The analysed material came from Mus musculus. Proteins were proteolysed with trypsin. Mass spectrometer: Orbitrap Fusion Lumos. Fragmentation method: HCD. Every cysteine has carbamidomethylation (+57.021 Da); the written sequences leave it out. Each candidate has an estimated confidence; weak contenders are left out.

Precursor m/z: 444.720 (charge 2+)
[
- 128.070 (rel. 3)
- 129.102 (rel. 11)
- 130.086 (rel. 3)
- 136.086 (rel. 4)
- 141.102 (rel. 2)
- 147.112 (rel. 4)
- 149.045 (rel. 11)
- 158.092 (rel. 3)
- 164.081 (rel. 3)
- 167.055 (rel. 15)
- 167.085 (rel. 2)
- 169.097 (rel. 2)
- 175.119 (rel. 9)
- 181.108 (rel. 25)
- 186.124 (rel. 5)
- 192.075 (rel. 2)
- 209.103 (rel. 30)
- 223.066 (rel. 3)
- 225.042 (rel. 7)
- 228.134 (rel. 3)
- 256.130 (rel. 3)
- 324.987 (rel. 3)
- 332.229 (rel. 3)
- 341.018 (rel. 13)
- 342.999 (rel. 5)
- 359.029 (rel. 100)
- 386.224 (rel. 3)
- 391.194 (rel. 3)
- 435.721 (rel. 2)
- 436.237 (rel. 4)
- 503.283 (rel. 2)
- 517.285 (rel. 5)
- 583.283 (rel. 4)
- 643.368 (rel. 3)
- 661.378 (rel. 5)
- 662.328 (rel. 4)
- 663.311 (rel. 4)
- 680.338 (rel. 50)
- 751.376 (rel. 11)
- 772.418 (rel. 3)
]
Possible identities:
1) HAPSAYSR: high
Matched intensity: 38%
Bonds covered: 4 of 7
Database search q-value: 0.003
Protein match: Engulfment and cell motility protein 3 (Elmo3, Q8BYZ7)
Residues: 377-384
Measured neutral mass: 887.425 Da
Order taken from the database: S4-S7
Fragment annotation: y6 680.338, b2 209.103, a2 181.108, y7 751.376, y1 175.119, y5 583.283, y6-NH3 663.311, y6-H2O 662.328, int. APS 256.130, y1-NH3 158.092